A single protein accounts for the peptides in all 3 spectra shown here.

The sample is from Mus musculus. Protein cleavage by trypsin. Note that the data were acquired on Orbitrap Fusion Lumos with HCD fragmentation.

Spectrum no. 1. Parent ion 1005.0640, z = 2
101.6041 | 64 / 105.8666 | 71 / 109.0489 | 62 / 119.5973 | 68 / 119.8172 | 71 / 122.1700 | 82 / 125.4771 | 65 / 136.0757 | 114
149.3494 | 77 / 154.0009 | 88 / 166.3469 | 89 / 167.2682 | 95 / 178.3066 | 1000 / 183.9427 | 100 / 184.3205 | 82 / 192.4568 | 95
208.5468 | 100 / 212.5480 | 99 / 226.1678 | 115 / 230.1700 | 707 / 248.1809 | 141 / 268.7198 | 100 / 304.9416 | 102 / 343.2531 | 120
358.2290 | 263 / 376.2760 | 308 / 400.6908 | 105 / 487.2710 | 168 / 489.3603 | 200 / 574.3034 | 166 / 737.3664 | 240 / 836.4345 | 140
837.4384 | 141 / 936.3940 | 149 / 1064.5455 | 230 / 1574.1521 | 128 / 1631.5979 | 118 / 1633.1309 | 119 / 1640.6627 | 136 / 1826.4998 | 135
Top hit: [+229.1629]-QESYVLDLDEVIK[+229.1629]
Certainty: firm, 99%
Peaks accounted for: {"immonium Y": 136.0757, "whole tag": 230.1700, "b1": 358.2290, "y1": 376.2760, "b2": 487.2710, "y2": 489.3603, "b3": 574.3034, "b4": 737.3664, "b5": 836.4345, "b5 M+1": 837.4384, "b7": 1064.5455}

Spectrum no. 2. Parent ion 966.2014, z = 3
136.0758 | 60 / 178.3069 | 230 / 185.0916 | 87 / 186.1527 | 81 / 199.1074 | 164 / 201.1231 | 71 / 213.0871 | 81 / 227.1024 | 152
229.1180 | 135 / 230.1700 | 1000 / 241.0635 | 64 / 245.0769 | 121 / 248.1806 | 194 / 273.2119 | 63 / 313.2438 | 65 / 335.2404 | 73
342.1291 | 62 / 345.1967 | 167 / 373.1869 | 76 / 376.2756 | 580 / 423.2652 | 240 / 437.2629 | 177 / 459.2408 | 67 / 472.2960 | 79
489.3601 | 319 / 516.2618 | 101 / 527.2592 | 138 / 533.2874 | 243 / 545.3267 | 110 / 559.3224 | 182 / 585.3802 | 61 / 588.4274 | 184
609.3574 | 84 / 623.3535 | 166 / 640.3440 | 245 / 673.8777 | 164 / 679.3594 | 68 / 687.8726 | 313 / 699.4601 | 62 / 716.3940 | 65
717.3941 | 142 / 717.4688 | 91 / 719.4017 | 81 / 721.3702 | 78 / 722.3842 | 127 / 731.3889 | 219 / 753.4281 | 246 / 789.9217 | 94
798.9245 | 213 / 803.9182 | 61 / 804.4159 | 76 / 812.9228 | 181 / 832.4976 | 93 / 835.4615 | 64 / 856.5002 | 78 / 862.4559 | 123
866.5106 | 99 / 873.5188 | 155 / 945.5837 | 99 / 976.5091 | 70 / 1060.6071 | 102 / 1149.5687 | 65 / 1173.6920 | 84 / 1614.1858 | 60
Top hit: [+229.1629]-DNGK[+229.1629]PFQESYVLDLDEVIK[+229.1629]
Certainty: firm, 99%
Peaks accounted for: {"immonium Y": 136.0758, "internal-LD-CO": 201.1231, "internal-LD": 229.1180, "whole tag": 230.1700, "internal-DE": 245.0769, "b1": 345.1967, "internal-PFQ": 373.1869, "y1": 376.2756, "b4(2+)": 437.2629, "b2": 459.2408, "y2": 489.3601, "b3": 516.2618, "b6(2+)": 559.3224, "y3": 588.4274, "b7(2+)": 623.3535, "b8-NH3(2+)": 679.3594, "b8(2+)": 687.8726, "y4-H2O": 699.4601, "y4": 717.4688, "b9-H2O(2+)": 722.3842, "b9(2+)": 731.3889, "b10-H2O(2+)": 803.9182, "b10-NH3(2+)": 804.4159, "b10(2+)": 812.9228, "y5": 832.4976, "b4-NH3": 856.5002, "b11(2+)": 862.4559, "b4": 873.5188, "y6": 945.5837, "b13(2+)": 976.5091, "y7": 1060.6071, "y8": 1173.6920}

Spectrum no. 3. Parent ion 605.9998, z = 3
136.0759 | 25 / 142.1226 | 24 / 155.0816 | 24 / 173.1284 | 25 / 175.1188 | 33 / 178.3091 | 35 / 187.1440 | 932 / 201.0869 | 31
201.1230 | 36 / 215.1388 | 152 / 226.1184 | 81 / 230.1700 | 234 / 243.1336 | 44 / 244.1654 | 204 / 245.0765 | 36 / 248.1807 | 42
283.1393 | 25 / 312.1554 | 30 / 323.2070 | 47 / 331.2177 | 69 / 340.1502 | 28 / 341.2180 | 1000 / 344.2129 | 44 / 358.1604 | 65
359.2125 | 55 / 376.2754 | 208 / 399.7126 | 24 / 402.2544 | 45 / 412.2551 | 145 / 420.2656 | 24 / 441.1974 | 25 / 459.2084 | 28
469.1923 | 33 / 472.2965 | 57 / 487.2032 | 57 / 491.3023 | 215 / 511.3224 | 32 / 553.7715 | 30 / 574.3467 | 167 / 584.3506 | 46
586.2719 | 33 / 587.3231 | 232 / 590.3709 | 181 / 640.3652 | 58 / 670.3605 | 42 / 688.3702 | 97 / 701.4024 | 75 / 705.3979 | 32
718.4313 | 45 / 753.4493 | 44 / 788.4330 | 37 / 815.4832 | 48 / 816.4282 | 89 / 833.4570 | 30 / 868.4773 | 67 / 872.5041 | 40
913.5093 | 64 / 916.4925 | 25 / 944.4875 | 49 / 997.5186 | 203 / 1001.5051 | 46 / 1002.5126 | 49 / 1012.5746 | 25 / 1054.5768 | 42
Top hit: [+229.1629]-ELDTQQGPQVDK[+229.1629]
Certainty: firm, 99%
Peaks accounted for: {"whole tag": 230.1700, "internal-QGP": 283.1393, "a1": 331.2177, "b1": 359.2125, "y1": 376.2754, "b2": 472.2965, "y2": 491.3023, "b3": 587.3231, "y3": 590.3709, "b4-H2O": 670.3605, "b4": 688.3702, "y4-NH3": 701.4024, "y4": 718.4313, "a5": 788.4330, "y5": 815.4832, "b5": 816.4282, "y6": 872.5041, "a6": 916.4925, "b6": 944.4875, "b7": 1001.5051, "b7 M+1": 1002.5126}

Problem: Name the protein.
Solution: Aldehyde dehydrogenase X, mitochondrial (Aldh1b1, Q9CZS1).

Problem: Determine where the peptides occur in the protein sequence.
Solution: DNGKPFQESYVLDLDEVIK (128-146), QESYVLDLDEVIK (134-146), ELDTQQGPQVDK (355-366).

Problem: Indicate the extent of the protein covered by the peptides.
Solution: 6% coverage, from 31 of 519 residues.